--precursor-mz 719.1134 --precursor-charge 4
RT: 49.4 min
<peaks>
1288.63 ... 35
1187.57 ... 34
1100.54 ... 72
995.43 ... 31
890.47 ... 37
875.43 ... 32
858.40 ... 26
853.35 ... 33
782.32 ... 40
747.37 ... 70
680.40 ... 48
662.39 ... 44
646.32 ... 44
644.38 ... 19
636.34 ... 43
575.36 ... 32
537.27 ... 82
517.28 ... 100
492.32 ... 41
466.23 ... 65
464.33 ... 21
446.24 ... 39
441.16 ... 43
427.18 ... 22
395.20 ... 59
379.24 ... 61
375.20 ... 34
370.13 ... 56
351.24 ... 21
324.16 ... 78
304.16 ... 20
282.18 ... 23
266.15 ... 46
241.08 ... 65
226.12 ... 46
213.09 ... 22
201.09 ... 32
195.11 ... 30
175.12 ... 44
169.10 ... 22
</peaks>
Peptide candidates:
1) EEEAPPEAAAVPPALLTSPQQTEAAAER (confident, 99%)
PTMs: none
Theoretical neutral mass: 2872.4090 Da
Mass error: +5.4 ppm
Intensity explained: 83%
Protein: Ceramide kinase-like protein (CERKL, Q49MI3)
Position in protein: 18-45
Order taken from the database: E1-E7, P12-T17, P19-Q20
Matched peaks: 169.10 (internal AP), 175.12 (y1), 195.11 (internal PP), 201.09 (internal EA), 226.12 (internal PQ), 241.08 (b2-H2O), 266.15 (internal APP), 282.18 (internal PAL), 304.16 (y2), 324.16 (internal PPE), 370.13 (b3-H2O), 375.20 (y3), 379.24 (internal PPAL), 395.20 (internal EAPP), 427.18 (internal EEAP), 441.16 (b4-H2O), 446.24 (y4), 466.23 (internal PPEAA), 492.32 (internal PPALL), 517.28 (y5), 537.27 (internal PPEAAA), 646.32 (y6), 747.37 (y7), 782.32 (b7), 853.35 (b8), 858.40 (y8-NH3), 875.43 (y8), 890.47 (y17 2+), 995.43 (b10), 1100.54 (y10), 1187.57 (y11)

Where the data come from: Species of origin: Homo sapiens. Enzymatic digestion was performed using trypsin. MS2 fragmentation method: HCD.